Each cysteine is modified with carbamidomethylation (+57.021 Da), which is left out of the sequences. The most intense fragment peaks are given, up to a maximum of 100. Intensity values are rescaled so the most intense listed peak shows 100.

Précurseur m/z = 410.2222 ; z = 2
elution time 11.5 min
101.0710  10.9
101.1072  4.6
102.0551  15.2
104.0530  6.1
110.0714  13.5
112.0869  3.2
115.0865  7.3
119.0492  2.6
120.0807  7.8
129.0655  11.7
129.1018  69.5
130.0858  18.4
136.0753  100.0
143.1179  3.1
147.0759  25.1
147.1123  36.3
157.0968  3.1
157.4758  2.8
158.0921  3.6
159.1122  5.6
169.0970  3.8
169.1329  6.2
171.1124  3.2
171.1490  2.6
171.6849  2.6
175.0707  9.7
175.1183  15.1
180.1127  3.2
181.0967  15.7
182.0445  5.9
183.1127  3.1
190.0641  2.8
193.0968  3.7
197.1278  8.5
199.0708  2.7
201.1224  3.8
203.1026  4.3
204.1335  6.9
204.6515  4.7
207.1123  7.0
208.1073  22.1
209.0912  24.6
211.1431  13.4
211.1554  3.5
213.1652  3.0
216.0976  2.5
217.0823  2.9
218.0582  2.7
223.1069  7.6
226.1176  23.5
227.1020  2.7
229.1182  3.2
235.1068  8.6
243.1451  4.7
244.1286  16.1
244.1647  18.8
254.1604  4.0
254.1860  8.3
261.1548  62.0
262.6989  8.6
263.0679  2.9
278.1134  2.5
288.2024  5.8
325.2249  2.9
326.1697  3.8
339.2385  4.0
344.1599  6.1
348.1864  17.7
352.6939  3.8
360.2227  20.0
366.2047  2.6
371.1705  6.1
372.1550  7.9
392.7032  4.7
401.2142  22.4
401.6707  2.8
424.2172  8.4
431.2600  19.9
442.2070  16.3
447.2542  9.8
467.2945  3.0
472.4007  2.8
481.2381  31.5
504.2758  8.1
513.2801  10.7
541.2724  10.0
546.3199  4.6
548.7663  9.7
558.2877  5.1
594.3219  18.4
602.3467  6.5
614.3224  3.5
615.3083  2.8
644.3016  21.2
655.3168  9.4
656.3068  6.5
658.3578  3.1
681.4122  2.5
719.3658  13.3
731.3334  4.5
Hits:
  QPYAVNK: very strong, 99%
Modifications: none | Chemical formula: C37H58N10O11 | Calculated monoisotopic mass: 818.4287 Da | Error: +1.5 ppm | Share of listed intensity explained: 52% | Bond coverage: 5 of 6 | From protein: 60S ribosomal protein L4-like (LOC116300912, A0A6P8IGA8) | Position in protein: 48-54
Fragment assignments: 147.1123 (y1 +K); 261.1548 (y2 +N); 360.2227 (y3 +V); 431.2600 (y4 +A); 594.3219 (y5 +Y); 226.1176 (b2 +QP); 129.1018 (y1-H2O); 130.0858 (y1-NH3); 243.1451 (y2-H2O); 244.1286 (y2-NH3); 208.1073 (b2-H2O); 209.0912 (b2-NH3); 371.1705 (b3-H2O); 372.1550 (b3-NH3); 442.2070 (b4-H2O); 541.2724 (b5-H2O); 655.3168 (b6-H2O); 656.3068 (b6-NH3); 101.0710 (a1); 401.2142 (precursor-H2O++); 143.1179 (internal-AV-CO); 171.1124 (internal-AV); 207.1123 (internal-YA-CO); 235.1068 (internal-YA); 101.1072 (immonium K); 136.0753 (immonium Y)
Probable second peptide in the scan: SSYGYGGK, 2+, precursor 409.69. Ions: 175.0707 (b2); 204.1335 (y2); 424.2172 (y4); 481.2381 (y5); 644.3016 (y6); 731.3334 (y7)

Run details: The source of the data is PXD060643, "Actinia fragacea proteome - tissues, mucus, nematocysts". Sampled organism(s): Actinia fragacea. Experimental condition: material: nematocysts; extract: SDT buffer protein extract, trypsin digest. Digestion of the proteins employed trypsin. Instrument used: Q Exactive HF.